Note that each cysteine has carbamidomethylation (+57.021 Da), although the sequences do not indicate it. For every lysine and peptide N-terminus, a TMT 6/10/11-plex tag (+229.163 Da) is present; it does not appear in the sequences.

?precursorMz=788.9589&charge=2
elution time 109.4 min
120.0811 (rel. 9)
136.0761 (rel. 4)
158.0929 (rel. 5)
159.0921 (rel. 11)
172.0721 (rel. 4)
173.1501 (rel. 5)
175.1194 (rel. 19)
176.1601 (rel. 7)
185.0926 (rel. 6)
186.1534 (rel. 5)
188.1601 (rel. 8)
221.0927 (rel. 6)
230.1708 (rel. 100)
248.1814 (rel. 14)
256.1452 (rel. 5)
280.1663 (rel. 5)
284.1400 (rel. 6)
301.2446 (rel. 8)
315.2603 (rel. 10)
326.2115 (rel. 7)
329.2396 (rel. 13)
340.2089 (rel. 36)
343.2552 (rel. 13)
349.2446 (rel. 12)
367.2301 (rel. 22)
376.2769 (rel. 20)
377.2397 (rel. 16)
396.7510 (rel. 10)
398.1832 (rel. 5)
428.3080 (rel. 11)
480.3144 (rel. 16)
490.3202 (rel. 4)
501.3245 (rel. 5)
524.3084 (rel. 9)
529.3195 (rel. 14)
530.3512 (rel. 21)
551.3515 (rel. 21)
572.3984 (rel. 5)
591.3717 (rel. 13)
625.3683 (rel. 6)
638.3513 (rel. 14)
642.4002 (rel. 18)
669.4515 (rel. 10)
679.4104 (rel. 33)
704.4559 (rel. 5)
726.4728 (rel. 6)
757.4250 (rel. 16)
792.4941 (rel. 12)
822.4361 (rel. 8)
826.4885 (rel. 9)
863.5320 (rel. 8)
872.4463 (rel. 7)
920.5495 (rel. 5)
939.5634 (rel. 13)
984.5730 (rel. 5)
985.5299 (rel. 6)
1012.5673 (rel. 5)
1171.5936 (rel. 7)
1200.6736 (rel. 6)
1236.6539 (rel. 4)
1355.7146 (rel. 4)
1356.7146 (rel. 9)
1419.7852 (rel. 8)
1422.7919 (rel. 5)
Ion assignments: 175.12: y1, 642.40: y6, 939.56: y9, 1200.67: y11, 377.24: b1, 524.31: b2, 638.35: b3, 822.44: b5, 158.09: y1-NH3, 625.37: y6-NH3, 349.24: a1, 120.08: immonium F, 230.17: cleaved tag
Peptide call: FFNPSIPSLGLR
Est. probability: 99%
Modified residues: only the fixed ones
Formula: C72[13C]4H118N17[15N]O18
Calculated monoisotopic mass: 1575.8976 Da
Error: +3.6 ppm
Cleavages seen: 6 of 11
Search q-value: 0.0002
Protein match: Glycerol-3-phosphate acyltransferase 1, mitochondrial (Gpam, Q61586)
Species: Mus musculus
Order not fixed by the main ion series: P4-S5, P7-L11

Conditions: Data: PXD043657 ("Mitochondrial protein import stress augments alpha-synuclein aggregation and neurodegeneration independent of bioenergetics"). Derived from Mus musculus. Sample details: material: spinal cord, Triton X-100 insoluble fraction; extract: 0.5% Triton X-100 insoluble fraction. Enzyme: trypsin. Which instrument? Orbitrap Fusion Lumos.